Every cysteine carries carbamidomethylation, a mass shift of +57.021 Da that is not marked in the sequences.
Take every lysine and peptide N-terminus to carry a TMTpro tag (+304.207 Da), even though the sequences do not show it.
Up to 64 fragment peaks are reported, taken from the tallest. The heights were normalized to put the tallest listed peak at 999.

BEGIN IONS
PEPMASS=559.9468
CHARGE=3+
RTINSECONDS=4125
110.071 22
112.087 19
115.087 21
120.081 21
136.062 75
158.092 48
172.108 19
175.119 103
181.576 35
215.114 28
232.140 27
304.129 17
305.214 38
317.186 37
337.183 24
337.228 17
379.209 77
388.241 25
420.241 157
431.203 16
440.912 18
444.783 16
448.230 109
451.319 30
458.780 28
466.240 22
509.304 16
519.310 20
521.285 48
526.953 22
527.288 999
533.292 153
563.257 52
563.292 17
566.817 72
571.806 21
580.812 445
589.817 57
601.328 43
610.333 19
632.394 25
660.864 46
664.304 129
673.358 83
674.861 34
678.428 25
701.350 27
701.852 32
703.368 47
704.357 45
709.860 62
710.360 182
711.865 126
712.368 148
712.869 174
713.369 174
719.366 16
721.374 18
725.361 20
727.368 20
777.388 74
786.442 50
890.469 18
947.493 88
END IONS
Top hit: DGRGIITDS(ph)FGR
ID confidence: 0.99
Modifications: phosphorylation on S9
Theoretical neutral mass: 1676.8208 Da
Error: -1.3 ppm
Explained intensity: 61%
Bond coverage: 8 of 11
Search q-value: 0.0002
Taxon: Mus musculus
Precursor neutral mass: 1676.819 Da
Order not shown by the fragments: G2-R3, G4-I6
Fragment assignments: 112.09 imm(R-NH3) | 120.08 imm(F) | 158.09 y1-NH3 | 175.12 y1 | 215.11 y2-NH3 | 232.14 y2 | 305.21 whole tag | 317.19 b3^2 | 337.18 b4-NH3^2 | 379.21 y3 | 420.24 b1 | 448.23 y4-H3PO4 | 458.78 b6^2 | 509.30 b7^2 | 527.29 prec-H3PO4^3 | 563.26 y5-H3PO4 | 566.82 b8^2 | 580.81 y11-H3PO4^2 | 601.33 b9-H3PO4^2 | 664.30 y6-H3PO4 | 673.36 b4-NH3 | 674.86 b10-H3PO4^2 | 703.37 b11-H3PO4^2 | 777.39 y7-H3PO4 | 786.44 b5-NH3 | 890.47 y8-H3PO4 | 947.49 y9-H3PO4

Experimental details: The sample under study is from Mus musculus. The sample: material: bone marrow-derived macrophages. The proteins had been digested by trypsin. MS/MS on Orbitrap Eclipse, fragmentation by HCD.